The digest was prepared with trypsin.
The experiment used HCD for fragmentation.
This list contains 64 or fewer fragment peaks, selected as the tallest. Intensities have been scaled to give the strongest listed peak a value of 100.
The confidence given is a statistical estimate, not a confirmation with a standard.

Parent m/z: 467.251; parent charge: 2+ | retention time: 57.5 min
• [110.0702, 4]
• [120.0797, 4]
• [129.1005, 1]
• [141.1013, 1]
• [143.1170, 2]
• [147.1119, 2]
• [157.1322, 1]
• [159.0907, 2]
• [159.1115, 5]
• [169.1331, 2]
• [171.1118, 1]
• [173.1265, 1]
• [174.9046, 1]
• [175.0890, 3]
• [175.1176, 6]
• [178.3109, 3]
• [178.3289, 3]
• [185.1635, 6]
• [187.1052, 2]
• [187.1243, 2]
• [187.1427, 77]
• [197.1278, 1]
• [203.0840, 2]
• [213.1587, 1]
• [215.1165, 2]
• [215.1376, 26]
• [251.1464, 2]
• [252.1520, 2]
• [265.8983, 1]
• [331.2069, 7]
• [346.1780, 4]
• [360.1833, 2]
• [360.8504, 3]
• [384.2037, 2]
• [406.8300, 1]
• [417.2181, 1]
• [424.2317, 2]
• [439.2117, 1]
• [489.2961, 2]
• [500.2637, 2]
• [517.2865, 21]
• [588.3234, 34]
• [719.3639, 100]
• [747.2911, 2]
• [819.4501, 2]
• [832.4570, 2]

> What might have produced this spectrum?
TLMAWGVR
Estimated confidence: 0.99

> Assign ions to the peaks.
Imm-W: 159.0907
int(MA-CO): 175.0890
y1: 175.1176
a2: 187.1427
b2-H2O: 197.1278
int(MA): 203.0840
b2: 215.1376
y3: 331.2069
b3: 346.1780
y6^2: 360.1833
b4: 417.2181
y4-NH3: 500.2637
y4: 517.2865
y5: 588.3234
y6: 719.3639
y7: 832.4570